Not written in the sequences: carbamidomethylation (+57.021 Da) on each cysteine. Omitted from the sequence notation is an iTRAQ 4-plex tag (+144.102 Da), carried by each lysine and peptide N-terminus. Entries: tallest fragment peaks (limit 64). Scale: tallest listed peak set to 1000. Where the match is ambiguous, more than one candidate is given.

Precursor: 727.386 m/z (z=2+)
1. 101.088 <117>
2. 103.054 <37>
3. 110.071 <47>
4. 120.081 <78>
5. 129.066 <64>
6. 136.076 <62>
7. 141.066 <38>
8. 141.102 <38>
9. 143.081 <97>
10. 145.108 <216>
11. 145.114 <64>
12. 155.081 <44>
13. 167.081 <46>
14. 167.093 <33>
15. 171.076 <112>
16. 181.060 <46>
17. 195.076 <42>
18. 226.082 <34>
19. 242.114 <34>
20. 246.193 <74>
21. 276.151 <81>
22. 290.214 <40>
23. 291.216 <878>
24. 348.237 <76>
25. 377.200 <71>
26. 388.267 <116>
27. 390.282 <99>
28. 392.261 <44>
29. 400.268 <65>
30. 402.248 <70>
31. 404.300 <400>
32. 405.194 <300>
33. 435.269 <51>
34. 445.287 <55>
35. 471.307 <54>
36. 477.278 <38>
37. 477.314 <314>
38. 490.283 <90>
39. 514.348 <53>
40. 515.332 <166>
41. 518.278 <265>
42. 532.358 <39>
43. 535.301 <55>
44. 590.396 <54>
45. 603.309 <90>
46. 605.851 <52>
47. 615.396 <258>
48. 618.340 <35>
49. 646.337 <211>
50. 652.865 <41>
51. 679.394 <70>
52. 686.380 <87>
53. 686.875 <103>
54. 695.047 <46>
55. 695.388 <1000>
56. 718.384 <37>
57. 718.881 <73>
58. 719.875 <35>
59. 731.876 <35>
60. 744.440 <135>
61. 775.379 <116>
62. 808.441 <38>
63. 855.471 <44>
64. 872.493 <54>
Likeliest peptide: MELQEM[Oxidation]QLK - 50% or MEIQEM[Oxidation]QLK - 50%
Matched peaks, taking the likeliest candidate: {"145.11": "tag ion", "276.15": "b1", "291.22": "y1", "377.20": "a2", "404.30": "y2", "405.19": "b2", "490.28": "a3", "514.35": "y3-H2O", "515.33": "y3-NH3", "518.28": "b3", "532.36": "y3", "615.40": "y4-CH4SO", "618.34": "a4", "646.34": "b4", "679.39": "y4", "695.39": "parent-CH4SO^2", "718.38": "parent-H2O^2", "718.88": "parent-NH3^2", "744.44": "y5-CH4SO", "775.38": "b5", "808.44": "y5", "872.49": "y6-CH4SO"}

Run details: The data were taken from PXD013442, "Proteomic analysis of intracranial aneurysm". Sample origin: Homo sapiens. The study examines the proteomic basis of intracranial aneurysm formation, rupture and subsequent cerebral vasospasm. Pooled brain vessel tissue and serum from three patient subgroups with intracranial aneurysm and a control group without cerebrovascular disorder were compared by iTRAQ labelling, with each run holding all four groups. The sample: material: brain vessel tissue; groups in itraq mix: control and three intracranial aneurysm subgroups (pooled). The protease used was trypsin. MS2 spectra: HCD, acquired on LTQ Orbitrap.